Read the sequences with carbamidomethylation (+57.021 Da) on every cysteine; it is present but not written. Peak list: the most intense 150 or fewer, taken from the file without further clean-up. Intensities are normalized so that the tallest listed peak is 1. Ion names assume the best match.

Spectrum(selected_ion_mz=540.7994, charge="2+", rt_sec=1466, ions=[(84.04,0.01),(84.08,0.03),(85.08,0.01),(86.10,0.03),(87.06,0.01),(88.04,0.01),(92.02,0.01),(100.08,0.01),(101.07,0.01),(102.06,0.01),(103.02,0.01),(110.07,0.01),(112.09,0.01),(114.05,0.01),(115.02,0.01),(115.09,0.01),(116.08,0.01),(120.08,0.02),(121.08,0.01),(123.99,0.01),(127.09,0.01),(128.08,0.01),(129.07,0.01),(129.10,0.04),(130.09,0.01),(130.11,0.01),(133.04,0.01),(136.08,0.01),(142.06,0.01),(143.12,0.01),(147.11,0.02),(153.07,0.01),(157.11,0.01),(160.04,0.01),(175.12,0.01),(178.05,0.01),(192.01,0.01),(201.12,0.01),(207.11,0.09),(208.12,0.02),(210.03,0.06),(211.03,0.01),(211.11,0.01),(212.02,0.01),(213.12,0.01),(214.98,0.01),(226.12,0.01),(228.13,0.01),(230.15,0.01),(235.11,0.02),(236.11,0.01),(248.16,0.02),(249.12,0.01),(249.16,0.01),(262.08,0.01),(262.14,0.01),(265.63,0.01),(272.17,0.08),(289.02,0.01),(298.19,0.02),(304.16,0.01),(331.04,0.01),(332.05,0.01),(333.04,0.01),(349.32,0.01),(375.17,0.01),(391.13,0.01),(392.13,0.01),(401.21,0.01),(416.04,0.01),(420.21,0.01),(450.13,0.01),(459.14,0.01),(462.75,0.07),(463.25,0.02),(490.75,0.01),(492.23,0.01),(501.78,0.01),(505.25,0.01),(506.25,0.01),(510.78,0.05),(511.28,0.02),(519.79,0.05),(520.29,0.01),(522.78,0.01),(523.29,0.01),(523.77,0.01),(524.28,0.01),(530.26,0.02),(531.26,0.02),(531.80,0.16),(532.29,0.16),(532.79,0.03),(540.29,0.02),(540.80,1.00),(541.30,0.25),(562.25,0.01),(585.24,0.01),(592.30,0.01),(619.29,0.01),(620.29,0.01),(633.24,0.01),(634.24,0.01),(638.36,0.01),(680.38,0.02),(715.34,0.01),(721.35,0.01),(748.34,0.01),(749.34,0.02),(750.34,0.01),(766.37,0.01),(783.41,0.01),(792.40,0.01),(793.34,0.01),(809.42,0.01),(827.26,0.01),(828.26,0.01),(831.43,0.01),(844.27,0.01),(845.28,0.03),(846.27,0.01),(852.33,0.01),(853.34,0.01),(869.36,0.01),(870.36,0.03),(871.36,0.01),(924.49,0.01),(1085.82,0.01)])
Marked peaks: y1 = 175.12; y2 = 272.17; y3 = 401.21; y6 = 783.41; b2 = 298.19; b4 = 524.28; b5 = 680.38; b6 = 809.42; y1-H2O = 157.11; b6-NH3 = 792.40; precursor-H2O^2+ = 531.80; precursor-NH3^2+ = 532.29; precursor^2+ = 540.80; E-H2O immonium = 84.04; L/I immonium = 86.10; E immonium = 102.06; R-NH3 immonium = 112.09; precursor-NH3^2+ iso1 = 532.79; precursor^2+ iso1 = 541.30
Putative IDs:
1. [Formyl]-LRPEREPR: tentative, 40%
Neutral mass: 1079.584 Da

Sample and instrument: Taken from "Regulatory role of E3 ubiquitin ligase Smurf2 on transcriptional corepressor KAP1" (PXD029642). Source species: Homo sapiens. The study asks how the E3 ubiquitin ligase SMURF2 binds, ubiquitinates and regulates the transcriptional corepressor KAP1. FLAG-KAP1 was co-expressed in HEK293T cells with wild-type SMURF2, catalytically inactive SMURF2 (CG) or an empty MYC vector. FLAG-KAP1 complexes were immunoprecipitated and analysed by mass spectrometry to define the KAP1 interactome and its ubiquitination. The peptides come from proteins digested with trypsin. The spectra come from Q Exactive, and fragmentation was by HCD.